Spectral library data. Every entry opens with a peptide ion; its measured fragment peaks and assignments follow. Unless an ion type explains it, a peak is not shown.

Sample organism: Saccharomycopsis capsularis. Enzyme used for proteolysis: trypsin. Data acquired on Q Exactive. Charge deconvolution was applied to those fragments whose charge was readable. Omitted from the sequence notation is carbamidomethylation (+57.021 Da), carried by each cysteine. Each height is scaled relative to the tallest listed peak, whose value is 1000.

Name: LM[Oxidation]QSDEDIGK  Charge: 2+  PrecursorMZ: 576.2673
* 101.071:161 [imm. Q]
* 102.055:148 [imm. E]
* 129.102:463 [y1-H2O]
* 130.086:192 [y1-NH3]
* 147.112:314 [y1]
* 186.123:149 [y2-H2O]
* 187.108:321 [y2-NH3]
* 197.128:428 [b2-CH4SO]
* 204.133:1000 [y2]
* 261.126:342 [b2]
* 317.217:623 [y3]
* 447.133:114 [SDED internal]
* 519.723:102 [y9++]
* 544.264:64 [y5-NH3]
* 561.286:73 [y5]
* 676.313:107 [y6]
* 874.374:519 [y8-NH3]
* 891.404:78 [y8]
Reliability: 99%